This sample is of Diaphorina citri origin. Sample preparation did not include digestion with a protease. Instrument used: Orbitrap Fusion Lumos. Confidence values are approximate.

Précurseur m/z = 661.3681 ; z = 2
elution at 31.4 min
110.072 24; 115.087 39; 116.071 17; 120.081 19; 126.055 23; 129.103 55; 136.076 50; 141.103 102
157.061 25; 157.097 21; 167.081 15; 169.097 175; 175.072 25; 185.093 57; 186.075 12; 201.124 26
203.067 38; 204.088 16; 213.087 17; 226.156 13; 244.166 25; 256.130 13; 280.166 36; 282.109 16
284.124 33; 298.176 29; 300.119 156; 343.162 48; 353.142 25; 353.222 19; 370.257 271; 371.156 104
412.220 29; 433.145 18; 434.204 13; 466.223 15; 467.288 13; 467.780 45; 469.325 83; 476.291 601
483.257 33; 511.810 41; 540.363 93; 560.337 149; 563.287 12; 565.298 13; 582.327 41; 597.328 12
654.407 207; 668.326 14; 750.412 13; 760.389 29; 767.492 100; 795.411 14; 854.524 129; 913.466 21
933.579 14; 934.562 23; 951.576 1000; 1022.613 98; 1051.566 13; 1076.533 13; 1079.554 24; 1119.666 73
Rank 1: SDPAPSLNAVPRV-[-0.9840], near certain
Elemental formula: C57H96N18O18; Precursor mass error: +5.0 ppm; Protein: Spermine oxidase-like isoform X1 (LOC103519269, A0A1S4EN64); Organism: Diaphorina citri; Order taken from the database: S1-D2, P11-V13
Annotated peaks: 141.103 -> int. PA-CO, 157.097 -> int. PS-CO, 167.081 -> int. PS-H2O, 169.097 -> int. PA, 175.072 -> a2, 185.093 -> int. PS, 201.124 -> int. SL, 203.067 -> b2, 213.087 -> int. DP, 256.130 -> int. APS, 280.166 -> int. PSL-H2O, 282.109 -> b3-H2O, 284.124 -> int. DPA, 298.176 -> int. PSL, 300.119 -> b3, 343.162 -> a4, 353.142 -> b4-H2O, 370.257 -> y3, 371.156 -> b4, 412.220 -> int. PSLN, 467.288 -> y9-H2O^2, 467.780 -> y9-NH3^2, 469.325 -> y4, 476.291 -> y9^2, 483.257 -> int. PSLNA, 511.810 -> y10^2, 540.363 -> y5, 560.337 -> y11^2, 582.327 -> int. PSLNAV, 654.407 -> y6, 668.326 -> b7, 767.492 -> y7, 854.524 -> y8, 951.576 -> y9, 1022.613 -> y10, 1119.666 -> y11